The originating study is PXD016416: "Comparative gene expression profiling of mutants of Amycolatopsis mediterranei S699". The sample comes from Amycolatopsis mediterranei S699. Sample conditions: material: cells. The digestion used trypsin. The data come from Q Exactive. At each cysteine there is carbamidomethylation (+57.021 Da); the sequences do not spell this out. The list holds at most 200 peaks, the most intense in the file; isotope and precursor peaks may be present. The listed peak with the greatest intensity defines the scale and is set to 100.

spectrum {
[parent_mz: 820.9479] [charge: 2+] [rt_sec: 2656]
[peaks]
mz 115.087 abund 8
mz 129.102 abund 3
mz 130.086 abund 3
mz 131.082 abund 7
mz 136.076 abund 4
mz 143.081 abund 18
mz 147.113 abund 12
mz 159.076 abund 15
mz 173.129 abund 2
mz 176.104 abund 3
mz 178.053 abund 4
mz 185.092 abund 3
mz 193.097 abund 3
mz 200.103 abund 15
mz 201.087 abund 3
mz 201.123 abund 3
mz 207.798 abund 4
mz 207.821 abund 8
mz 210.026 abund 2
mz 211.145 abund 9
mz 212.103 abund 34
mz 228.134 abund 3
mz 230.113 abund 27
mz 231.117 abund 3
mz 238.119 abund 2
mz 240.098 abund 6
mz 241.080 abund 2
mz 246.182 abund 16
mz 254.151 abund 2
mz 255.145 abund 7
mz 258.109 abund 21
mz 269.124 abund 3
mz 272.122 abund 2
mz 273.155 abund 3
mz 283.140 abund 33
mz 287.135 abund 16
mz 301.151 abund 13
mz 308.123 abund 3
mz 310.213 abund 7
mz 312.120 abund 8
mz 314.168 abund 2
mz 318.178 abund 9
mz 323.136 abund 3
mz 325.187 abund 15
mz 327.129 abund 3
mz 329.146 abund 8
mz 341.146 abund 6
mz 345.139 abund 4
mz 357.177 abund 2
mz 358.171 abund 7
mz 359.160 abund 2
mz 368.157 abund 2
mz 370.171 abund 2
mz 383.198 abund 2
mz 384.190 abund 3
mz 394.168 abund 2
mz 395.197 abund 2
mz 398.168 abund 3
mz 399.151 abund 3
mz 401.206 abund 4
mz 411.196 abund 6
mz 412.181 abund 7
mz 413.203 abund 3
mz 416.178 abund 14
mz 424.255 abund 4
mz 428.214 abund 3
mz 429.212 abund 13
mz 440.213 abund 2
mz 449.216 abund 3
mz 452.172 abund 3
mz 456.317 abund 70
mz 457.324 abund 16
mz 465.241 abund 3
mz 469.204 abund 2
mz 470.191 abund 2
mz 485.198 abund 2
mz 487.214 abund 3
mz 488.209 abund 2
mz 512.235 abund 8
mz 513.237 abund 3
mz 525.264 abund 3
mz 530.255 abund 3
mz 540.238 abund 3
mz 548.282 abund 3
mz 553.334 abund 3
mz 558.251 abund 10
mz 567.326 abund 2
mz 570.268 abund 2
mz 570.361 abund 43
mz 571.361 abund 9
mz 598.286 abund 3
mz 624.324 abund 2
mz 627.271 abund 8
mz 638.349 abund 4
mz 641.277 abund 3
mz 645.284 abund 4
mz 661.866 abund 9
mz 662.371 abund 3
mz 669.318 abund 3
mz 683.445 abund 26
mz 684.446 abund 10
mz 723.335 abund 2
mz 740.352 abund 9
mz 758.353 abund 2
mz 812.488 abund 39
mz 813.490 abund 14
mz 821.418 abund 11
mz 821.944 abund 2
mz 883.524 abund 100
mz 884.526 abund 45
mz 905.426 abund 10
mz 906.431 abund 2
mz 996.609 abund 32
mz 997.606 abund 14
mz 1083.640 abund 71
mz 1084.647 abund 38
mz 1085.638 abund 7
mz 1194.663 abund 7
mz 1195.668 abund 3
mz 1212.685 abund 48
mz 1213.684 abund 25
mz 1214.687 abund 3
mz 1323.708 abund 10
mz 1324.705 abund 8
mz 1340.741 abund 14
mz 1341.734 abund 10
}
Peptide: AASAQESIAEINPLVK 99%
Chemical formula: C71H121N19O25 | Calculated mass: 1639.8781 Da | Error: +1.9 ppm | Intensity explained: 85% | Cleavages seen: 13 of 15 | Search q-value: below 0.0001 | Source protein: Probable adenylyltransferase/sulfurtransferase MoeZ (RAM_05685, A0A9R0U6I5) | Species: Amycolatopsis mediterranei | Order taken from the database: P13-L14
Peaks accounted for: 115.087 (a2) | 129.102 (y1-18) | 130.086 (y1-17) | 131.082 (internal AS-28) | 143.081 (b2) | 147.113 (y1) | 159.076 (internal AS) | 173.129 (internal SI-28) | 200.103 (internal AQ) | 201.087 (internal AE) | 201.123 (internal SI) | 211.145 (internal PL) | 212.103 (b3-18) | 228.134 (internal IN) | 230.113 (b3) | 231.117 (b3+i) | 240.098 (internal QE-18) | 246.182 (y2) | 258.109 (internal QE) | 269.124 (internal SAQ-18) | 273.155 (a4) | 283.140 (b4-18) | 287.135 (internal SAQ) | 301.151 (b4) | 310.213 (internal PLV) | 314.168 (internal IAE) | 325.187 (internal INP) | 327.129 (internal QES-18) | 329.146 (internal AQE) | 345.139 (internal QES) | 357.177 (internal EIN) | 358.171 (internal ASAQ) | 401.206 (internal ESIA) | 411.196 (b5-18) | 412.181 (b5-17) | 416.178 (internal SAQE) | 424.255 (internal NPLV) | 428.214 (internal AEIN) | 429.212 (b5) | 456.317 (y4) | 457.324 (y4+i) | 530.255 (a6) | 540.238 (b6-18) | 553.334 (y5-17) | 558.251 (b6) | 570.361 (y5) | 571.361 (y5+i) | 627.271 (b7-18) | 645.284 (b7) | 661.866 (y12-18(2+)) | 662.371 (y12-18(2+)+i) | 683.445 (y6) | 684.446 (y6+i) | 740.352 (b8-18) | 812.488 (y7) | 813.490 (y7+i) | 883.524 (y8) | 884.526 (y8+i) | 996.609 (y9) | 997.606 (y9+i) | 1083.640 (y10) | 1084.647 (y10+i) | 1194.663 (y11-18) | 1195.668 (y11-18+i) | 1212.685 (y11) | 1213.684 (y11+i) | 1214.687 (y11+2i) | 1323.708 (y12-17) | 1324.705 (y12-17+i) | 1340.741 (y12) | 1341.734 (y12+i)